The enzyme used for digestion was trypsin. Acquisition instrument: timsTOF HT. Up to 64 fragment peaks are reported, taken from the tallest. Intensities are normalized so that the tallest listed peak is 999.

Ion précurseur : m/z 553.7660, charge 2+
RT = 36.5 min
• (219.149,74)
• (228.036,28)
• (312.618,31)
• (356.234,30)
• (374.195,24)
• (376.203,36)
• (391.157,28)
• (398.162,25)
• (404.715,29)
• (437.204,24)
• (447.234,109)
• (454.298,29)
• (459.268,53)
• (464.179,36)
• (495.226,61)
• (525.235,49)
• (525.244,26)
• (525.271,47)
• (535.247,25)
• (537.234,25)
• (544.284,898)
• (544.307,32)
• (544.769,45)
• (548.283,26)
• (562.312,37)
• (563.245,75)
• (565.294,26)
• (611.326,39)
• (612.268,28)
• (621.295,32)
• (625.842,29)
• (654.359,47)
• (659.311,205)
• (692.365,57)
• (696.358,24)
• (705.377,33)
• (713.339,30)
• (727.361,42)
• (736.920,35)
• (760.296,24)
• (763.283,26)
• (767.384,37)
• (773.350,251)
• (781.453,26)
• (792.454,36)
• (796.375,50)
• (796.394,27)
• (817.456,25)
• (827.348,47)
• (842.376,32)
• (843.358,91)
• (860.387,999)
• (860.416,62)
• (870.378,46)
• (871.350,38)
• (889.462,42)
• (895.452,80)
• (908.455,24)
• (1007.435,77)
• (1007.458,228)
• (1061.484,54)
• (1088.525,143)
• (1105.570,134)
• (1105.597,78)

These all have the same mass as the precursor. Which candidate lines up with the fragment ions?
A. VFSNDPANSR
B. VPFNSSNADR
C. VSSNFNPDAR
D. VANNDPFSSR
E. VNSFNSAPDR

Which one? A, VFSNDPANSR. The matched b and y ions number 7 for A, 1 for B, 2 for C, 1 for D and 2 for E.

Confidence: firm, 99%
Annotated peaks: 219.149 = a2, 447.234 = y4, 464.179 = internal FSND, 495.226 = y9-H2O++, 535.247 = a5, 544.284 = y5, 544.769 = prec-H2O++, 563.245 = b5, 659.311 = y6, 713.339 = b7-H2O, 773.350 = y7, 842.376 = y8-H2O, 843.358 = y8-NH3, 860.387 = y8, 1007.458 = y9